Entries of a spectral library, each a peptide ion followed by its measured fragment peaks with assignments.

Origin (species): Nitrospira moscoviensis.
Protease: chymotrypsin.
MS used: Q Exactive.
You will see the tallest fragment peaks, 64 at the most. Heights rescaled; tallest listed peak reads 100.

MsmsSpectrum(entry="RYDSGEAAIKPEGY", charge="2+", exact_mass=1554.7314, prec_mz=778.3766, mz_values=[109.502,110.071,120.080,129.103,136.076,141.102,153.581,155.081,157.108,166.086,169.096,182.082,199.108,213.124,226.156,227.103,227.405,239.104,242.187,254.151,269.163,284.124,302.134,309.156,350.137,355.198,368.147,378.132,427.225,435.201,442.023,447.189,465.200,562.282,575.284,593.298,594.294,595.315,691.271,708.294,822.384,833.338,850.372,918.438,935.463,963.457,980.474,1074.523,1091.550], intensity_values=[3.0,14.4,4.1,100.0,8.4,5.0,4.0,4.5,5.9,4.9,3.7,19.8,56.2,3.8,8.5,96.1,4.2,8.1,7.4,4.1,3.9,28.5,6.6,4.1,16.4,5.2,9.0,5.3,4.1,20.0,4.0,12.0,92.4,4.5,5.0,16.9,6.6,4.7,5.4,18.1,14.9,8.8,36.5,6.4,38.1,44.4,33.4,13.1,96.7], ion=["","","","","Imm-Y","","","","","","","y1+","internal PE-CO","","internal KP","internal PE","","y2+","internal IK","","","internal PEG","","","y3-H2O+","internal KPE","y3+","","","b3+","","y4-H2O+","y4+","","y5-H2O+","y5+","","","b6-NH3+","b6+","","b8-NH3+","b8+","","a9+","b9+","","b10-NH3+","b10+"])
Confidence: 0.99